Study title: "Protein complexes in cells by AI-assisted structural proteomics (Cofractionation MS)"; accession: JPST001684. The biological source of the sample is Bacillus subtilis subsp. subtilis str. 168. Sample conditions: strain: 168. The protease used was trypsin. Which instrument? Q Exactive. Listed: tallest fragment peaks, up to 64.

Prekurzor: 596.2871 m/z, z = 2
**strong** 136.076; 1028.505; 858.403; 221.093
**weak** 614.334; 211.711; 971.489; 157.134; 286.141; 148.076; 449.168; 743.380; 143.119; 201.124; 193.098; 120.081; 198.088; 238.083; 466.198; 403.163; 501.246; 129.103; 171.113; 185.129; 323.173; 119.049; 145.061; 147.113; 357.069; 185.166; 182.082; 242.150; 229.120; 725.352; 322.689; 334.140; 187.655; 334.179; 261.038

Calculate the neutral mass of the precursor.
Computed: 1190.560 Da. Method: (m/z − 1.00728) × 2.

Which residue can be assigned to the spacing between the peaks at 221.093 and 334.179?
Peak-to-peak difference 113.086; matches leucine or isoleucine (L/I), residue mass 113.084.

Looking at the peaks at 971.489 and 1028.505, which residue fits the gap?
The gap equals 57.016 and corresponds to glycine (G), which has a residue mass of 57.021.

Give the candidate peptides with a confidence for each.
{"YGLDELRYY": 0.99}

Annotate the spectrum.
136.076 -> Imm-Y, 143.119 -> internal-GL-CO, 171.113 -> internal-GL, 182.082 -> y1, 193.098 -> a2, 201.124 -> internal-LD-CO, 221.093 -> b2, 229.120 -> internal-LD, 286.141 -> internal-GLD, 334.179 -> b3, 501.246 -> y3, 614.334 -> y4, 743.380 -> y5, 858.403 -> y6, 971.489 -> y7, 1028.505 -> y8

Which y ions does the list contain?
y1, y3, y4, y5, y6, y7 and y8.

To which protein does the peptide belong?
Methionine--tRNA ligase (metG, P37465), residues 329 to 337.

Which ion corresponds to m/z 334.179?
The m/z 334.179 peak is b3, meaning the first 3 residues (YGL), charge 1+.

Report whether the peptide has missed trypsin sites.
Yes, 1; the enzyme did not cut after R7.